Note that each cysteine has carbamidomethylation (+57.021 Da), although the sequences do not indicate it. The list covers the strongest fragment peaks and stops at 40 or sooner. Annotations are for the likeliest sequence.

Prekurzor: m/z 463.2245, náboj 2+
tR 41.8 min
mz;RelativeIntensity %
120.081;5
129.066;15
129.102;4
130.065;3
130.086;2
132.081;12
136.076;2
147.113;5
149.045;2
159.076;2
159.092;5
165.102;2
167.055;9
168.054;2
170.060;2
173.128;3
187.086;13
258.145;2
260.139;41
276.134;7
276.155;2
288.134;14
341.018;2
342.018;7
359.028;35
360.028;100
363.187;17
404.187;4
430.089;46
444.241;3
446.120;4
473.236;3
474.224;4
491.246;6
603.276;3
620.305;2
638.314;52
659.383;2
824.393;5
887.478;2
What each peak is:
y(1) +K	147.113
y(2) +E	276.155
y(3) +S	363.187
y(4) +Q	491.246
y(5) +F	638.314
y(6) +W	824.393
b(2) +TW	288.134
y(1)-H2O	129.102
y(1)-NH3	130.086
y(2)-H2O	258.145
y(4)-H2O	473.236
y(4)-NH3	474.224
y(5)-H2O	620.305
y(6)-NH3^2	404.187
a(2)	260.139
immonium F	120.081
immonium W	159.092
Rank 1: TWFQSEK
Confidence: secure
Mods: none
Formula: C43H60N10O13
Calculated monoisotopic mass: 924.4341 Da
Error: +0.3 ppm
Backbone bonds with an ion: 6 of 6
Protein's organism: Phaffia rhodozyma
Order taken from the database: none

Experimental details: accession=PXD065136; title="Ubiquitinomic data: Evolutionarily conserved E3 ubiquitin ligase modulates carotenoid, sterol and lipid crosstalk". The sample was sourced from Phaffia rhodozyma. Experimental condition: strain: CBS 6938; material: cells; time: 12 h culture; extract: K-ε-GG ubiquitin remnant peptide enrichment. Protease used: trypsin. Acquisition: HCD on Q Exactive HF-X.